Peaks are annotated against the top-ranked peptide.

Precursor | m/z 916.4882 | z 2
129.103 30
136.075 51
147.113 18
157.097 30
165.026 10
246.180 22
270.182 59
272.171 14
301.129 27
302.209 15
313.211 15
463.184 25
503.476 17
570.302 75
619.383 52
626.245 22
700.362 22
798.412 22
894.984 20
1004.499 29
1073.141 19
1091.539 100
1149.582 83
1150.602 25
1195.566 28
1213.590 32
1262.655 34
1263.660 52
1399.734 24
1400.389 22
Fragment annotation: a_1 = 129.103, imm Y = 136.075, y_1 = 147.113, b_1 = 157.097, y_2 = 246.180, b_2 = 270.182, int YH = 301.129, b_4 = 570.302, y_5 = 619.383, y_12++ = 700.362, b_6 = 798.412, y_10 = 1149.582, b_10-H2O = 1195.566, b_10 = 1213.590, y_11 = 1262.655, y_11 13C = 1263.660, y_12 = 1399.734
Call: [+43.0058]-IIYHLDGQETPYLVK (0.99)
PTMs: carbamylation on the N-terminus | Theoretical neutral mass: 1830.9516 Da | Precursor mass error: +5.6 ppm | Bond coverage: 9 of 14 | Protein: Segment polarity protein dishevelled homolog DVL-3 (DVL3, Q92997) | Residues: 6-20 | Protein's organism: Homo sapiens | Neutral mass: 1830.962 Da | Residues the ladder does not order: G7-T10, P11-L13

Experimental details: The sample material stems from Homo sapiens. The sample: strain: U2OS; extract: His10-SUMO-2 conjugate purification (denaturing). The sample was digested using trypsin. Fragmentation by HCD.